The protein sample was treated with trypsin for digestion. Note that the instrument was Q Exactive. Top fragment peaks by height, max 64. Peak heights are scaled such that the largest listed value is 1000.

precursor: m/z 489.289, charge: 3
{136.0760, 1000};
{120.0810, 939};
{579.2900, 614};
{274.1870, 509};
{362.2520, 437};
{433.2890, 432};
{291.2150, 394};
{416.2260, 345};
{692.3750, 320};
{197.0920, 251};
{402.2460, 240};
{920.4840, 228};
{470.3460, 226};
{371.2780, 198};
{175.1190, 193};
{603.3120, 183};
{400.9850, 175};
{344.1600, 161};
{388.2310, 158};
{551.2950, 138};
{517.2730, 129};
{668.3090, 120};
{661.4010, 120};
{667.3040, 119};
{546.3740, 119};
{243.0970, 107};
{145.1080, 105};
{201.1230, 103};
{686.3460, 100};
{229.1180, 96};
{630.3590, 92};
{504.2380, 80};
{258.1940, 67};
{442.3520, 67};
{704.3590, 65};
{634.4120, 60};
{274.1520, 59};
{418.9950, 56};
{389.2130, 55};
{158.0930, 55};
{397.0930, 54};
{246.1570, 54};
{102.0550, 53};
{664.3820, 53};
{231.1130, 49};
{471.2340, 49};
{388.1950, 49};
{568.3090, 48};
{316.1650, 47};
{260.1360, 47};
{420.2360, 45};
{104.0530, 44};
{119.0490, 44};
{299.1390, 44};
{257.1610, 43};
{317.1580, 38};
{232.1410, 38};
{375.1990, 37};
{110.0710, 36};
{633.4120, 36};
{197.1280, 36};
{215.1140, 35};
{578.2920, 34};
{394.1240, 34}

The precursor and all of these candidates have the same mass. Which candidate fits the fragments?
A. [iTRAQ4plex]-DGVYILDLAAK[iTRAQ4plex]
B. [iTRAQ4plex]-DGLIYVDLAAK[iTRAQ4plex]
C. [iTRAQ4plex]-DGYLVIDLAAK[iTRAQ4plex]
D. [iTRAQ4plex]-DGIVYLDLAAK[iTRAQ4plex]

Answer: A
Matching the b and y ions to the spectrum gives 11 for A, 8 for B, 9 for C and 9 for D.

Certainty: confident
Fragment annotation:
- 136.08: immonium Y
- 145.11: whole tag
- 201.12: int. LD-CO
- 229.12: int. LD
- 232.14: a1
- 260.14: b1
- 274.19: y1-NH3
- 291.22: y1
- 317.16: b2
- 362.25: y2
- 388.23: a3
- 416.23: b3
- 433.29: y3
- 546.37: y4
- 551.30: a4
- 579.29: b4
- 661.40: y5
- 664.38: a5
- 692.38: b5
- 920.48: b7